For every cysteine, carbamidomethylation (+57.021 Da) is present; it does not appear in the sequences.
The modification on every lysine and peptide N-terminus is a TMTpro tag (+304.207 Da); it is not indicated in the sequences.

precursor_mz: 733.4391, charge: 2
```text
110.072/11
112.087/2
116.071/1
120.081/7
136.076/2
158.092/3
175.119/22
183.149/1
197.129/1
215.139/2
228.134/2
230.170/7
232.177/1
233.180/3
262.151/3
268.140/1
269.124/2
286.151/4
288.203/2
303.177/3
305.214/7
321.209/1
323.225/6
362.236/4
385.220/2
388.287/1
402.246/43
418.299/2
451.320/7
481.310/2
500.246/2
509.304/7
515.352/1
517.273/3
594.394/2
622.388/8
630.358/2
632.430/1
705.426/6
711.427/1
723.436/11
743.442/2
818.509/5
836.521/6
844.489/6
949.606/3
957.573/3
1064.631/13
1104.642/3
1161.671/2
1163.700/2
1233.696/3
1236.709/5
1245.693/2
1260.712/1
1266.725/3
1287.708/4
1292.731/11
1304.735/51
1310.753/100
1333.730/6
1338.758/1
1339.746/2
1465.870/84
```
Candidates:
  GFITILDVQR | 99%
Chemical formula: C61[13C]7H113N15[15N]2O18 | Monoisotopic mass: 1464.8625 Da | Share of listed intensity explained: 51% | Protein: Glycerol-3-phosphate dehydrogenase (GPD2, A0A9F5IIL3) | Precursor neutral mass: 1464.864 Da
Peaks accounted for:
m/z 112.09: imm R-17
m/z 120.08: imm F
m/z 158.09: y1-17
m/z 175.12: y1
m/z 286.15: y2-17
m/z 303.18: y2
m/z 305.21: intact tag
m/z 362.24: b1
m/z 385.22: y3-17
m/z 402.25: y3
m/z 481.31: a2
m/z 500.25: y4-17
m/z 509.30: b2
m/z 517.27: y4
m/z 594.39: a3
m/z 622.39: b3
m/z 630.36: y5
m/z 705.43: b4-18
m/z 723.44: b4
m/z 743.44: y6
m/z 818.51: b5-18
m/z 836.52: b5
m/z 844.49: y7
m/z 949.61: b6
m/z 957.57: y8
m/z 1064.63: b7
m/z 1104.64: y9
m/z 1163.70: b8
m/z 1465.87: prec

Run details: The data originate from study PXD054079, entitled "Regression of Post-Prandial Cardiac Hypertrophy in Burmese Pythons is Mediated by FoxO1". The sample originates from Python bivittatus. Experimental condition: material: heart ventricle tissue; mixed: pooled feeding timepoints (TMT multiplex). Proteins were subjected to digestion with trypsin. Measured on Q Exactive HF-X. Processing: isotope clusters collapsed and converted to charge 1; other peaks left as measured.